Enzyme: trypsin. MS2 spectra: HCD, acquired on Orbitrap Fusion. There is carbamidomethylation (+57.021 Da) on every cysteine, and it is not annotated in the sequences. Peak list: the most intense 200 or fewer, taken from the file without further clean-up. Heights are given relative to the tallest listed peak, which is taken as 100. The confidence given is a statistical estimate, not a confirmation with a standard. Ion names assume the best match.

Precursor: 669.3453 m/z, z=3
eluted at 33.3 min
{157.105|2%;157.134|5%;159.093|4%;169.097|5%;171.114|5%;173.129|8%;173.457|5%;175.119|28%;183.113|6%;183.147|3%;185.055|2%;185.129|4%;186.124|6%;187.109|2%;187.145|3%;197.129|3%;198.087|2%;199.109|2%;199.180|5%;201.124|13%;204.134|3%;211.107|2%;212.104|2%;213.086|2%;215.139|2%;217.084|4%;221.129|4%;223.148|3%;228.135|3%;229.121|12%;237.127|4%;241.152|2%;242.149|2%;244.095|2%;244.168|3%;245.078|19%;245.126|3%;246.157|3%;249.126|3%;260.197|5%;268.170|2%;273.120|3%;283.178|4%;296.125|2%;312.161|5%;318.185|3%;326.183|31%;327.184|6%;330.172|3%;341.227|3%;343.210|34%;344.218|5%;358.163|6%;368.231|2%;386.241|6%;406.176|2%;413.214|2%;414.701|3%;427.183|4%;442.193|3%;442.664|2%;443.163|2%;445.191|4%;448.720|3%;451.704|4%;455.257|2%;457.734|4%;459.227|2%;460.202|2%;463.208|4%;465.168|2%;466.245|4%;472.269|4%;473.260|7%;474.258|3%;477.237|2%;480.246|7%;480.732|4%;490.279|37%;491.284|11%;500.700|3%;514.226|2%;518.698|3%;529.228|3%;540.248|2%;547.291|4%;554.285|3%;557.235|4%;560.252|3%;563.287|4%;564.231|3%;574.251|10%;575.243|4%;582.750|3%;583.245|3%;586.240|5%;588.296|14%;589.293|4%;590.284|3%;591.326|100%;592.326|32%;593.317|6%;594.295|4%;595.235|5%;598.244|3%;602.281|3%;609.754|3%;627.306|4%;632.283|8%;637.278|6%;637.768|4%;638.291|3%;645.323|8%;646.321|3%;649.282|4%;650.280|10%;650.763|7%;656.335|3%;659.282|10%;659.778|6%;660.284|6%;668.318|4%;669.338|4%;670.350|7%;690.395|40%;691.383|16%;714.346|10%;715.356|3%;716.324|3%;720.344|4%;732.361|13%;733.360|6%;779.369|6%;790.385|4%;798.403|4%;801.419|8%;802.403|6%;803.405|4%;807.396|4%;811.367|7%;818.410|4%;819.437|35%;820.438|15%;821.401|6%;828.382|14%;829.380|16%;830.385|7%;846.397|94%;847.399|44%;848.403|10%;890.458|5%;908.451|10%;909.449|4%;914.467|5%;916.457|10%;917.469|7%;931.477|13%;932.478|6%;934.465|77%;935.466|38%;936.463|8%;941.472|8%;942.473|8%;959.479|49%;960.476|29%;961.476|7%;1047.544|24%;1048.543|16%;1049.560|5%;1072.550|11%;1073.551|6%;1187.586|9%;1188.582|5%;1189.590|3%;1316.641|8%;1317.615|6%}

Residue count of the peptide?
Length: 19 residues.

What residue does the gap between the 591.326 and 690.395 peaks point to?
The interval measures 99.069 and matches valine (V), residue mass 99.068.

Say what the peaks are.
[(175.119, "y1 +R"), (246.157, "y2 +A"), (343.210, "y3 +P"), (490.279, "y4 +F"), (591.326, "y5 +T"), (690.395, "y6 +V"), (819.437, "y7 +E"), (934.465, "y8 +D"), (1047.544, "y9 +L"), (186.124, "b2 +KG"), (386.241, "b4 +SI"), (588.296, "b6 +SD"), (645.323, "b7 +G"), (732.361, "b8 +S"), (846.397, "b9 +N"), (959.479, "b10 +I"), (480.246, "b10^2"), (1187.586, "b12 +LD"), (594.295, "b12^2"), (1316.641, "b13 +E"), (916.457, "b18^2"), (326.183, "y3-NH3"), (472.269, "y4-H2O"), (237.127, "y4-NH3^2"), (801.419, "y7-H2O"), (802.403, "y7-NH3"), (459.227, "y8-NH3^2"), (169.097, "b2-NH3"), (368.231, "b4-H2O"), (455.257, "b5-H2O"), (228.135, "b5-H2O^2"), (627.306, "b7-H2O"), (714.346, "b8-H2O"), (358.163, "b8-NH3^2"), (828.382, "b9-H2O"), (829.380, "b9-NH3"), (414.701, "b9-H2O^2"), (941.472, "b10-H2O"), (173.129, "internal-SI-CO"), (183.113, "internal-SI-H2O"), (201.124, "internal-SI"), (217.084, "internal-DE-CO"), (221.129, "internal-TF-CO"), (229.121, "internal-LD"), (245.078, "internal-DE"), (249.126, "internal-TF"), (445.191, "internal-DEVT"), (477.237, "internal-EVTF"), (327.184, "y3-NH3 M+1"), (491.284, "y4 M+1"), (592.326, "y5 M+1"), (646.321, "b7 M+1"), (715.356, "b8-H2O M+1"), (733.360, "b8 M+1"), (803.405, "y7-NH3 M+1"), (820.438, "y7 M+1"), (830.385, "b9-NH3 M+1"), (847.399, "b9 M+1"), (848.403, "b9 M+2"), (935.466, "y8 M+1"), (936.463, "y8 M+2"), (942.473, "b10-H2O M+1"), (960.476, "b10 M+1"), (961.476, "b10 M+2"), (1048.543, "y9 M+1"), (1188.582, "b12 M+1"), (1189.590, "b12 M+2")]

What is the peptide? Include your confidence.
KGSISDGSNILDEVTFPAR, confident, 99%

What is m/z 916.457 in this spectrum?
At m/z 916.457: b18^2, corresponding to the first 18 residues (KGSISDGSNILDEVTFPA), charge 2+.

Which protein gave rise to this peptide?
Membrane protein MLC1 (Mlc1, Q8VHK5), residues 181 to 199.